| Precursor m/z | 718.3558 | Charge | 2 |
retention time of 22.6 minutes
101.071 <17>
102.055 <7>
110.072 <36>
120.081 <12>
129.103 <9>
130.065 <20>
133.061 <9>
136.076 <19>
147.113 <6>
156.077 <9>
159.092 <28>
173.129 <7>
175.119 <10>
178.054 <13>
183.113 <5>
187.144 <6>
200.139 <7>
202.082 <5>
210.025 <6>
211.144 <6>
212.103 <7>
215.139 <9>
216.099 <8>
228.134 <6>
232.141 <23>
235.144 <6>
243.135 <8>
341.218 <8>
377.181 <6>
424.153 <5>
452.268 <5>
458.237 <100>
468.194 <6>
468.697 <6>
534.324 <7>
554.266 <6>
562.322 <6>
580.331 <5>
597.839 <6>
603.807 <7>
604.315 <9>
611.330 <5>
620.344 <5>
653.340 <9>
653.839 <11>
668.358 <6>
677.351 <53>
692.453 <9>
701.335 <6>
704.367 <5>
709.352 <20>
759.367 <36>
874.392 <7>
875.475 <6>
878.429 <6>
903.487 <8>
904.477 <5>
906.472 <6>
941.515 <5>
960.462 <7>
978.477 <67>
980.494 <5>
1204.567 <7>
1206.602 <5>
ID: no confident match
Observed mass: 1434.697 Da

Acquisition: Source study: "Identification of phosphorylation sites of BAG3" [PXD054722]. Sample source (organism): Homo sapiens. Experimental condition: strain: HEK293; material: cells; genotype: BAG3-FLAG + CaMKIIδ(D-S)-Myc overexpression; extract: anti-FLAG immunoprecipitate, BAG3 gel band, trypsin digest. Proteolysis: trypsin. Peptides were fragmented with HCD and the spectra were recorded on Q Exactive.